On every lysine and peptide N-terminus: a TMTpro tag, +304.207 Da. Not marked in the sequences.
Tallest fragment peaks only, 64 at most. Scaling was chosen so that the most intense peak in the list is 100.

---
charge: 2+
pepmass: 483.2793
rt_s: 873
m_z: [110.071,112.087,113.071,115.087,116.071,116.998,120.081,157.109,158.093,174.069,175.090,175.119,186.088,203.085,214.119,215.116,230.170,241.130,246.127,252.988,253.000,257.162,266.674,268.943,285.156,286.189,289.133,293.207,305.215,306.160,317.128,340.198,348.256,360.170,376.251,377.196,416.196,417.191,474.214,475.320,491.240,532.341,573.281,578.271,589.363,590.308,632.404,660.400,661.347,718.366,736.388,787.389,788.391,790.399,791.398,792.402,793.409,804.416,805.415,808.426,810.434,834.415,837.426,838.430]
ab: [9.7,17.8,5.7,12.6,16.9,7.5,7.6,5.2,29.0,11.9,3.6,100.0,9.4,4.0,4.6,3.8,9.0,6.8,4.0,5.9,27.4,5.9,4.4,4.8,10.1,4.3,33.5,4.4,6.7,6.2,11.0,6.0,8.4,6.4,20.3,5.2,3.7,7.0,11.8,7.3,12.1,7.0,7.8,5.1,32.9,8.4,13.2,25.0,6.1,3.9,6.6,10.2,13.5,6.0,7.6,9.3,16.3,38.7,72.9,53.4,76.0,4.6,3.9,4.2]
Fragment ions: y1 +R 175.119, y2 +M 306.160, y3 +A 377.196, y5 +GG 491.240, y6 +V 590.308, b1 +A 376.251, b2 +V 475.320, b3 +G 532.341, b4 +G 589.363, b5 +A 660.400, y1-H2O 157.109, y1-NH3 158.093, y2-NH3 289.133, y3-NH3 360.170, y4-NH3 417.191, y5-NH3 474.214, y6-NH3 573.281, a1 348.256, a5 632.404, internal GGA 186.088, internal VGG 214.119, internal VGGA 285.156, internal GGAM 317.128, immonium R-NH3 112.087, cleaved tag 305.215
First choice: AVGGAMR
Conf.: very high, 99%
Close rivals: none close
Mods: only the fixed ones
Formula: C34[13C]7H73N11[15N]2O11S
Monoisotopic mass: 964.5449 Da
Precursor mass error: -0.9 ppm
Share of listed intensity explained: 44%
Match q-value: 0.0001
Protein: Methylated-DNA--protein-cysteine methyltransferase (MGMT, P16455)
Taxon: Homo sapiens
Precursor neutral mass: 964.544 Da
Order taken from the database: none

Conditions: The sample under study is from Homo sapiens. Experimental condition: strain: LNCaP; material: nuclear lysate. Enzyme used for proteolysis: trypsin. Fragment spectra were generated by HCD and measured on Orbitrap Exploris 480.